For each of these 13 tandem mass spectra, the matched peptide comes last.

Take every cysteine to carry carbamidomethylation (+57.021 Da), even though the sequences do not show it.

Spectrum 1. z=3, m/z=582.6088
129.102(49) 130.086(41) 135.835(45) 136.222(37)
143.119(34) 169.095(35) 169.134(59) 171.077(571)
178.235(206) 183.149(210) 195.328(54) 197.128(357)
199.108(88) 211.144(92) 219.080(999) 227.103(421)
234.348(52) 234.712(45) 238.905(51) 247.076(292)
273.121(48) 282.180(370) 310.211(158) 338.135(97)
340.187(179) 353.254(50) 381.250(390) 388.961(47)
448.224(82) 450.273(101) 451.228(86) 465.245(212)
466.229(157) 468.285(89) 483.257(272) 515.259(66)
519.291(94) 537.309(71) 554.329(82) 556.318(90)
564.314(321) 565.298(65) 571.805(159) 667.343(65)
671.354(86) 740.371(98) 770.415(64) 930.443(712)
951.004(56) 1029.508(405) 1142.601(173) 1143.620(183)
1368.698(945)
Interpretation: DMEPEIVCVDSHGKK selected as M+2 (prob. 99%)
Calculated monoisotopic mass: 1742.7968 Da
Annotation: a2 = 219.080 | y12 = 1368.698 | y8 = 930.443 | internal EP = 227.103 | y9 = 1029.508 | b2 = 247.076 | internal PEI = 340.187 | y10 = 1142.601 | y10^2 = 571.805 | y13-H2O^2 = 740.371 | y5 = 556.318 | internal EP-CO = 199.108 | y6 = 671.354 | y9^2 = 515.259 | y7 = 770.415 | y1-H2O = 129.102 | y1-NH3 = 130.086

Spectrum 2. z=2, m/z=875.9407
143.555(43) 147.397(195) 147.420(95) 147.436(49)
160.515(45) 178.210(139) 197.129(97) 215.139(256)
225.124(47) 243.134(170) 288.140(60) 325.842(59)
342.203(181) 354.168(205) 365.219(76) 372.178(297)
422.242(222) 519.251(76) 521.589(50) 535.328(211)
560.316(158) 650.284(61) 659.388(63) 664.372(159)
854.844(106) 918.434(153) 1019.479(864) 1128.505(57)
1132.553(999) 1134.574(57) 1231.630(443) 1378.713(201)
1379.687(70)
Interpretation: ELEFVITENDEQRK selected as M+1 (prob. 99%)
Calculated monoisotopic mass: 1748.8581 Da
Annotation: y9 = 1132.553 | y8 = 1019.479 | y10 = 1231.630 | b3 = 372.178 | a2 = 215.139 | b3-H2O = 354.168 | y11 = 1378.713 | b2 = 243.134 | y4 = 560.316 | y7 = 918.434 | b4 = 519.251 | b2-H2O = 225.124

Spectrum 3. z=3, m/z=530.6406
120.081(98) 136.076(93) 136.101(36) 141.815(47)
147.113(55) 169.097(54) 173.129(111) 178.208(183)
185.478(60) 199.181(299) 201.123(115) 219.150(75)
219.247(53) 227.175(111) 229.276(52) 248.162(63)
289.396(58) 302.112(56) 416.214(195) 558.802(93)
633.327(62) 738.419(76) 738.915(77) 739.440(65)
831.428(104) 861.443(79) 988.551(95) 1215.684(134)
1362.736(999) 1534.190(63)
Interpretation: LLFVQDLRDLQTK selected as M+1 (prob. 99%)
Calculated monoisotopic mass: 1587.8984 Da
Annotation: y11 = 1362.736 | a2 = 199.181 | y10 = 1215.684 | b2 = 227.175 | imm F = 120.081 | y8 = 988.551 | y9^2 = 558.802 | y12^2 iso1 = 738.915 | y12^2 = 738.419 | y2 = 248.162 | y1 = 147.113

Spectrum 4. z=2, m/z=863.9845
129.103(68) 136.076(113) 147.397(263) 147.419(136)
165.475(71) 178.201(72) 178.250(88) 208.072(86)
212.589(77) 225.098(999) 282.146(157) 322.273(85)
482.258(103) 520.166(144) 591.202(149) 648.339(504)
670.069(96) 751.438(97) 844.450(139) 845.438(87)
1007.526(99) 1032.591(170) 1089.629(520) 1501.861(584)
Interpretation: SHPTTIGPGIAVLTAYK selected as M+1 (prob. 85%); alternatively anything else (prob. 15%)
Calculated monoisotopic mass: 1724.9461 Da
Annotation: b2 = 225.098 | y15 = 1501.861 | y11 = 1089.629 | y10 = 1032.591 | imm Y = 136.076 | y4 = 482.258 | y15^2 = 751.438 | y1-H2O = 129.103

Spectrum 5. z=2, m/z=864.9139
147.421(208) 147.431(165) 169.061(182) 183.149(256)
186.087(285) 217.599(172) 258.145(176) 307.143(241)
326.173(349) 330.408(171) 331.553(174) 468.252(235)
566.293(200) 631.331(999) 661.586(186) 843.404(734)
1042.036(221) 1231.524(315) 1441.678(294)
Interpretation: GQTPLDLCPDPNLCK selected as M+1 (prob. 90%)
Calculated monoisotopic mass: 1726.8018 Da
Annotation: y5 = 631.331 | y7 = 843.404 | internal PLD = 326.173 | y12 = 1441.678 | b2 = 186.087 | y2 = 307.143 | b2-NH3 = 169.061

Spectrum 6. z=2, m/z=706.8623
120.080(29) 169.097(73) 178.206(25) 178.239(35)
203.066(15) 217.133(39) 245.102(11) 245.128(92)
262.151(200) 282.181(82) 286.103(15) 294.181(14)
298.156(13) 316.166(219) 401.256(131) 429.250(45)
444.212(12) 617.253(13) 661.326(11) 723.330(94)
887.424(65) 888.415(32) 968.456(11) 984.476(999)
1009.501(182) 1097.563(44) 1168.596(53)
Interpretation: FPALPPENIGN[+0.9840]SR (prob. 90%); alternatively FPALPPEN[+0.9840]IGNSR (prob. 10%)
Calculated monoisotopic mass: 1411.7096 Da
Annotation (best match): y9 = 984.476 | b3 = 316.166 | y2 = 262.151 | a4 = 401.256 | b2 = 245.128 | internal PAL = 282.181 | internal PA = 169.097 | y8 = 887.424 | y11 = 1168.596 | b4 = 429.250 | y10 = 1097.563 | a2 = 217.133 | imm F = 120.080 | internal N[+0.9840]S = 203.066 | b3-H2O = 298.156 | y8^2 = 444.212 | y6 = 661.326

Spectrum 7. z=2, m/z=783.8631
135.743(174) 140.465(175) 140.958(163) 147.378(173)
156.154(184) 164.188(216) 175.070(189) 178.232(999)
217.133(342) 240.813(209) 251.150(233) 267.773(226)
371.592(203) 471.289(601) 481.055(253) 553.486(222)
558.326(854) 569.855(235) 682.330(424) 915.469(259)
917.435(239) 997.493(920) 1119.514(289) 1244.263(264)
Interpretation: DSPFGM[+15.9949]EIDSPQVK selected as M+1 (prob. 90%)
Calculated monoisotopic mass: 1564.7079 Da
Annotation: y5 = 558.326 | y4 = 471.289 | y12^2 = 682.330 | y10 = 1119.514 | y8 = 915.469 | a2 = 175.070

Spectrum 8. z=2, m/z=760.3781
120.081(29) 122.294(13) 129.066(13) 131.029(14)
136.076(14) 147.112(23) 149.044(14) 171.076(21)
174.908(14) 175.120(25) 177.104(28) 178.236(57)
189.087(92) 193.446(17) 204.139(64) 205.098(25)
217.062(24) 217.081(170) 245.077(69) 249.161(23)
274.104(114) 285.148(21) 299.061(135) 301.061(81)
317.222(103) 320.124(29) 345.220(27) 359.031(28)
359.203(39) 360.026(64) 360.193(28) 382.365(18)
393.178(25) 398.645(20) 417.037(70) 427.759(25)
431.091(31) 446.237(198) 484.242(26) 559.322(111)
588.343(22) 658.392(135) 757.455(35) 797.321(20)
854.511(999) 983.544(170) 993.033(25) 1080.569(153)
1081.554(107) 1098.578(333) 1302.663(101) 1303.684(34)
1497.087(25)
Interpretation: SEGFDEPVVISPSR selected as M+1 (prob. 99%)
Calculated monoisotopic mass: 1517.7362 Da
Annotation: y8 = 854.511 | y10 = 1098.578 | y4 = 446.237 | b2 = 217.081 | y9 = 983.544 | y10-H2O = 1080.569 | y6 = 658.392 | b3 = 274.104 | y5 = 559.322 | y10-NH3 = 1081.554 | y12 = 1302.663 | a2 = 189.087 | internal DE = 245.077 | y3 = 359.203 | y7 = 757.455 | internal GFD = 320.124 | imm F = 120.081 | internal GF-CO = 177.104 | y8^2 = 427.759 | y1 = 175.120 | internal GF = 205.098

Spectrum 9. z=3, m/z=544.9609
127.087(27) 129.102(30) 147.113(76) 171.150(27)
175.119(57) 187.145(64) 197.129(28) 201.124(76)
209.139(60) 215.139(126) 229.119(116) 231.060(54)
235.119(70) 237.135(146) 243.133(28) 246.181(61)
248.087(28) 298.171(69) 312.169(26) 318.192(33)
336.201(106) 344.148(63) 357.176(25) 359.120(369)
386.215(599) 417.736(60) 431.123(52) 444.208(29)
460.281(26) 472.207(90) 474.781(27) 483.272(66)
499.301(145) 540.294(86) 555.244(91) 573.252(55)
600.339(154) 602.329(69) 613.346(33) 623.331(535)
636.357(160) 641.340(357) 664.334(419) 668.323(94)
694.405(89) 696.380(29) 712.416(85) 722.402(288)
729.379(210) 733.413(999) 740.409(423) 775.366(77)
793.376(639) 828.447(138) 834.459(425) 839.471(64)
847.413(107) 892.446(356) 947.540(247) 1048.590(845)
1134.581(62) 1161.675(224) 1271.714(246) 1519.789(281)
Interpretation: IN[+0.9840]DQITITPHIPNR (prob. 99%)
Calculated monoisotopic mass: 1631.8631 Da
Annotation: y6 = 733.413 | y9 = 1048.590 | y3 = 386.215 | y7 = 834.459 | internal N[+0.9840]DQ = 359.120 | y13 = 1519.789 | y8 = 947.540 | y11-H2O = 1271.714 | y10 = 1161.675 | y5 = 636.357 | y4 = 499.301 | internal IT = 215.139 | b2 = 229.119 | b6-H2O = 668.323 | b4 = 472.207 | a2 = 201.124 | internal PH = 235.119 | internal IT-CO = 187.145 | b3 = 344.148 | b10 = 1134.581 | y7^2 = 417.736 | y1 = 175.119 | internal N[+0.9840]D = 231.060 | a4 = 444.208 | internal IT-H2O = 197.129 | internal DQI = 357.176

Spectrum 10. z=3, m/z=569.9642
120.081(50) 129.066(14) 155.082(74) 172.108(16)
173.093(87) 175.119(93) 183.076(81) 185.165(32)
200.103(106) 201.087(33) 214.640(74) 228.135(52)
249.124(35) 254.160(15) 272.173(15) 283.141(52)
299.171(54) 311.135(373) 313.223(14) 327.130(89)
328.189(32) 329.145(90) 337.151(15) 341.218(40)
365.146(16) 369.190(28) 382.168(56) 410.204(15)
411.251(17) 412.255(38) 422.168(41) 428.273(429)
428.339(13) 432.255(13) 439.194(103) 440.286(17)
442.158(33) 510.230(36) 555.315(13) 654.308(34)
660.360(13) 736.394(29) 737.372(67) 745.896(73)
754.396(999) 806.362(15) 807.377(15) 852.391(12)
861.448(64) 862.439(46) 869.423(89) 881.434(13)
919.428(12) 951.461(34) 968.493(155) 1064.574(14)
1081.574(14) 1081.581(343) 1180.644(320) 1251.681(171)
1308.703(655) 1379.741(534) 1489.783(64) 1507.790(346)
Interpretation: EAQAGAVIVDPNDPRR (prob. 99%)
Calculated monoisotopic mass: 1706.8700 Da
Annotation: y6 = 754.396 | y12 = 1308.703 | y13 = 1379.741 | y3 = 428.273 | b3-H2O = 311.135 | y14 = 1507.790 | y10 = 1180.644 | y11 = 1251.681 | y8 = 968.493 | internal AQ = 200.103 | b5-H2O = 439.194 | y1 = 175.119 | b3 = 329.145 | y7 = 869.423 | internal DPN = 327.130 | a2 = 173.093 | b2-H2O = 183.076 | y3^2 = 214.640 | y14-NH3^2 = 745.896 | y6-NH3 = 737.372 | y14-H2O = 1489.783 | b4-H2O = 382.168 | internal AGAV = 299.171 | internal GAV = 228.135 | internal GAVI = 341.218 | b6-H2O = 510.230 | y8-NH3 = 951.461 | b2 = 201.087 | internal DPND = 442.158 | internal IVD = 328.189 | y6-NH3^2 = 369.190 | internal AQ-CO = 172.108 | internal PR = 254.160 | internal AG = 129.066 | y9 = 1081.574 | y7-NH3 = 852.391

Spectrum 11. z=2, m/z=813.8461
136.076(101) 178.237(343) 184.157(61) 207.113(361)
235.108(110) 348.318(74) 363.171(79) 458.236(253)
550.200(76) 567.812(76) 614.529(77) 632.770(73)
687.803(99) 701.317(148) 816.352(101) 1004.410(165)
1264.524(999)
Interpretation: SFQPYGMN[+0.9840]GGEPGER (prob. 90%)
Calculated monoisotopic mass: 1625.6780 Da
Annotation: y12 = 1264.524 | a2 = 207.113 | y4 = 458.236 | y10 = 1004.410 | y7 = 701.317 | b2 = 235.108 | imm Y = 136.076 | y8 = 816.352 | y13-H2O^2 = 687.803 | b3 = 363.171 | y12^2 = 632.770

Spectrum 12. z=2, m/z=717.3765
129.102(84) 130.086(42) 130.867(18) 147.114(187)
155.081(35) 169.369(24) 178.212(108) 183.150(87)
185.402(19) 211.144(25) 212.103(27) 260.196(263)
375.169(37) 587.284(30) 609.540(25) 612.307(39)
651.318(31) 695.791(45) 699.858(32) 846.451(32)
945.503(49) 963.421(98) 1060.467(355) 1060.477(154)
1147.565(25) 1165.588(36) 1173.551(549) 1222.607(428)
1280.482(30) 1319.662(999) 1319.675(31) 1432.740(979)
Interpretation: LPGGYVERGEDIK selected as M+1 (prob. 99%)
Calculated monoisotopic mass: 1431.7358 Da
Annotation: y12 = 1319.662 | parent = 1432.740 | b11 = 1173.551 | y11 = 1222.607 | y2 = 260.196 | y1 = 147.114 | a2 = 183.150 | y1-H2O = 129.102 | y8 = 945.503 | y1-NH3 = 130.086 | internal PGGY = 375.169 | y10 = 1165.588 | internal PG = 155.081 | b11^2 = 587.284 | internal PGG = 212.103 | y10-H2O = 1147.565 | b2 = 211.144

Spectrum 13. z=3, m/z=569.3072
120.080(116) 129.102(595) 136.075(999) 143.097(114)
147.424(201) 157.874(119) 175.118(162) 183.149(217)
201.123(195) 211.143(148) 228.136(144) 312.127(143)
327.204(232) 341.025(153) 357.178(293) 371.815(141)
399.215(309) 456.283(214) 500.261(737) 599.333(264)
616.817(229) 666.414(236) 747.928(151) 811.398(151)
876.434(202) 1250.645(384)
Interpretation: KVEVPIYNYVTHSR selected as M+1 (prob. 99%)
Calculated monoisotopic mass: 1703.8995 Da
Annotation: imm Y = 136.075 | y4 = 500.261 | y3 = 399.215 | y5 = 599.333 | b6 = 666.414 | y10-NH3^2 = 616.817 | b4 = 456.283 | y7 = 876.434 | internal VT = 201.123 | y1 = 175.118 | b2-NH3 = 211.143

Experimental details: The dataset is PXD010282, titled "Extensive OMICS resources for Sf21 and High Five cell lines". Species in the dataset: Spodoptera frugiperda and Trichoplusia ni. The digestion used trypsin. Processing: isotope clusters collapsed and converted to charge 1; other peaks left as measured.